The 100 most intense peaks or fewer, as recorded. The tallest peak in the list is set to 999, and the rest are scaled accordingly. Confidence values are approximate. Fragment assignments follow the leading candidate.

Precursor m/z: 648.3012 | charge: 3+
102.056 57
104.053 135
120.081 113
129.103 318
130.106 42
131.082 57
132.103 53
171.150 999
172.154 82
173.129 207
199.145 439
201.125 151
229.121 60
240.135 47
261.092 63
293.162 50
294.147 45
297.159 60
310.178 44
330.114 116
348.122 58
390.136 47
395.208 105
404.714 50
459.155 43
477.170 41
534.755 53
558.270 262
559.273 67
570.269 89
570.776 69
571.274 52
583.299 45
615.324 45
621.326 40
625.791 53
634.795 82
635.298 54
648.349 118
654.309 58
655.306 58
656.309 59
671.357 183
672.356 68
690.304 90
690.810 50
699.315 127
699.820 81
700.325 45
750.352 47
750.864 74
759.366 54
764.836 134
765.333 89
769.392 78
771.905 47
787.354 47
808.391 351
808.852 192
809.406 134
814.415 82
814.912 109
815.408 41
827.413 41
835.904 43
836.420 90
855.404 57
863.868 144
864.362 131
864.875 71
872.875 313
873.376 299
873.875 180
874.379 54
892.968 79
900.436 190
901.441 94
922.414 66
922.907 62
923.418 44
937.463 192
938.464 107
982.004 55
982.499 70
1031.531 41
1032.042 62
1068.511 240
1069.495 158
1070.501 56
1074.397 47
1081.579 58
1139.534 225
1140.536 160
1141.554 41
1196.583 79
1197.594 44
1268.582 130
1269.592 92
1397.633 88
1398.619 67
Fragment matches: 102.06 -> immonium E; 104.05 -> immonium M; 171.15 -> a2; 172.15 -> a2+i; 199.15 -> b2; 201.13 -> int(VE-CO); 229.12 -> int(VE); 261.09 -> int(ME); 310.18 -> b3-H2O; 330.11 -> int(ESM-H2O); 348.12 -> int(ESM); 390.14 -> int(MEE); 395.21 -> y3; 404.71 -> y6²⁺; 477.17 -> int(ESME); 534.76 -> y8²⁺; 558.27 -> y4; 559.27 -> y4+i; 570.27 -> y9²⁺; 570.78 -> y9²⁺+i; 571.27 -> y9²⁺+2i; 625.79 -> y10-H2O²⁺; 634.80 -> y10²⁺; 635.30 -> y10²⁺+i; 671.36 -> y5; 672.36 -> y5+i; 690.30 -> y11-H2O²⁺; 690.81 -> y11-H2O²⁺+i; 699.32 -> y11²⁺; 699.82 -> y11²⁺+i; 700.33 -> y11²⁺+2i; 764.84 -> y12²⁺; 765.33 -> y12²⁺+i; 863.87 -> y14-H2O²⁺; 864.36 -> y14-H2O²⁺+i; 872.88 -> y14²⁺; 873.38 -> y14²⁺+i; 873.88 -> y14²⁺+2i; 874.38 -> y14²⁺+3i; 922.41 -> y15²⁺; 922.91 -> y15²⁺+i; 937.46 -> y7; 938.46 -> y7+i; 1068.51 -> y8; 1139.53 -> y9; 1140.54 -> y9+i; 1268.58 -> y10; 1269.59 -> y10+i; 1397.63 -> y11
Rank 1: VVESMEEAMEHIYRYG
Confidence: 0.99
Calculated monoisotopic mass: 1941.8601 Da; Intensity explained: 61%; Cleavages seen: 12 of 15; Observed mass: 1941.882 Da; Specificity: one end was not made by the enzyme

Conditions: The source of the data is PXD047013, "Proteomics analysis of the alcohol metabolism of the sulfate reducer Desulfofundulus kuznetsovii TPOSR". The sample was sourced from Desulfofundulus sp. TPOSR. Experimental condition: strain: TPOSR (DSM 110707); genome: GCF_011393055.1; material: cells; treatment: methanol (20 mM) as electron donor; time: mid-exponential phase. Protein digestion was performed with trypsin. Run on Orbitrap Exploris 480, fragmented with HCD.